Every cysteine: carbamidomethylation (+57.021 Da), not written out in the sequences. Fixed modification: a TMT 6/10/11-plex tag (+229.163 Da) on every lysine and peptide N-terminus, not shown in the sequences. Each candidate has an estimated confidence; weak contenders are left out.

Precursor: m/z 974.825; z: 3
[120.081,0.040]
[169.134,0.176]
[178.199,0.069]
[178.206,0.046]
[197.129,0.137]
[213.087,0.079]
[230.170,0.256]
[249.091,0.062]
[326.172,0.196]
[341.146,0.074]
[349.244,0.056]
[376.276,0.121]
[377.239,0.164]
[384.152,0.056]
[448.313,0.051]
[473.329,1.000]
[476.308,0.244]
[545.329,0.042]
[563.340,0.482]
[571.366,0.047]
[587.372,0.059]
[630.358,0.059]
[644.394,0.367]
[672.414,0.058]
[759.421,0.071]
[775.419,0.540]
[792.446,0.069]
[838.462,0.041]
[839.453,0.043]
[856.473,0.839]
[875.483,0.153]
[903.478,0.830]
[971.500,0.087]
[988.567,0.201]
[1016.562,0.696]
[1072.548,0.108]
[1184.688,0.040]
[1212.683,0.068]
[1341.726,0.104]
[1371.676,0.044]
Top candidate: FVSPDQLPVEFGGTM[+15.9949]TDPDGNPK 0.99
Modifications: oxidation on M15
Elemental formula: C124[13C]8H202N28[15N]2O42S
Theoretical neutral mass: 2921.4523 Da
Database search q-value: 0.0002
Source protein: SEC14-like protein 4 (Sec14l4, Q8R0F9)
Location: 231-253
Taxon: Mus musculus
Observed mass: 2921.453 Da
Stretches of unproven order: P4-D5, P8-V9, F11-M15
Identified fragments:
- 376.276: y1
- 473.329: y2
- 587.372: y3
- 644.394: y4
- 759.421: y5
- 856.473: y6
- 971.500: y7
- 1072.548: y8
- 377.239: b1
- 476.308: b2
- 563.340: b3
- 775.419: b5
- 903.478: b6
- 1016.562: b7
- 1212.683: b9
- 1341.726: b10
- 838.462: y6-H2O
- 839.453: y6-NH3
- 545.329: b3-H2O
- 349.244: a1
- 448.313: a2
- 875.483: a6
- 988.567: a7
- 1184.688: a9
- 169.134: internal-PV-CO
- 197.129: internal-PV
- 213.087: internal-PD
- 249.091: internal-TM[+15.9949]
- 326.172: internal-PVE
- 341.146: internal-PDQ
- 384.152: internal-PDGN
- 120.081: imm F
- 230.170: whole tag

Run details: Sample source (organism): Mus musculus. Experimental condition: run type: fraction series; material: liver; genotype: Hlcs floxed; time: 24 h fasted; tmt mix: eGFP-injected control and iCre-injected Hlcs liver knockout; fraction: 4. Cleaved with trypsin. Measured on Orbitrap Fusion Lumos (HCD).